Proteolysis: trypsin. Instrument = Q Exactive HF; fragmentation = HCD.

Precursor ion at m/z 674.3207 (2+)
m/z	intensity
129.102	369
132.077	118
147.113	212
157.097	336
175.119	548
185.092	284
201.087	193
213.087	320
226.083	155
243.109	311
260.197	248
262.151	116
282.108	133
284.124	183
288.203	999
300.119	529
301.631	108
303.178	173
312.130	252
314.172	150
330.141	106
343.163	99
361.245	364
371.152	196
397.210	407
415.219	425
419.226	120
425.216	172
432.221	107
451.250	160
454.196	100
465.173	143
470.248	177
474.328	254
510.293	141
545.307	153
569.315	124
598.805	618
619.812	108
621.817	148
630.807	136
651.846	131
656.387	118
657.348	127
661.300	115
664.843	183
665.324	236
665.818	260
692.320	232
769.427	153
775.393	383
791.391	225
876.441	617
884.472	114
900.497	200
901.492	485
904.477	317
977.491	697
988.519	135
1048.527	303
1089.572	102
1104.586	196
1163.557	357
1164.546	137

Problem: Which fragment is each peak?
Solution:
y1 175.119
y3 303.178
y4 432.221
y5 545.307
y7 775.393
y8 876.441
y9 977.491
y10 1048.527
y11 1163.557
y12++ 630.807
b2 185.092
b3 300.119
b4 371.152
b3-H2O 282.108
b5-H2O 454.196
a2 157.097
a4 343.163
prec-H2O++ 665.324
int PDA 284.124

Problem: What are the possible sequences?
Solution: SPDATTTELEGAR
Posterior probability: 99%